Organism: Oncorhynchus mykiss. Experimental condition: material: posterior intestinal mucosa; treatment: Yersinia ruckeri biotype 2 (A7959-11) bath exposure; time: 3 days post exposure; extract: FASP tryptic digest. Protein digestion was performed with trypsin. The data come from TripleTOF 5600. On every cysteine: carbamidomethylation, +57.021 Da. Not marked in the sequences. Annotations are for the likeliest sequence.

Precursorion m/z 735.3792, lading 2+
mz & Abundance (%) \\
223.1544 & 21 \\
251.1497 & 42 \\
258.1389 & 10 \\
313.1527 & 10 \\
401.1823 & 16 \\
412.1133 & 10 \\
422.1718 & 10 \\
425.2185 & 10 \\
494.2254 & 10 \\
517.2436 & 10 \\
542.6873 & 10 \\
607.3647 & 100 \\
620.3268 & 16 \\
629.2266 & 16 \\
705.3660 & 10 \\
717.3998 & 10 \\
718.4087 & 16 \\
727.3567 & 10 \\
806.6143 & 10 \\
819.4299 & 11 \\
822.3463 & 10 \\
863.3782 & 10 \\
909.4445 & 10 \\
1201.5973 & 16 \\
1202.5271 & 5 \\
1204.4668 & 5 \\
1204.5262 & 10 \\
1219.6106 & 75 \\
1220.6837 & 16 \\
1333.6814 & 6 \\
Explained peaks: 607.3647: y5; 1219.6106: y11; 251.1497: b2; 863.3782: b8; 705.3660: y6-17; 1201.5973: y11-18; 223.1544: a2
Matches:
* HLPSSEPDPHVVR | tentative
Measured neutral mass: 1468.744 Da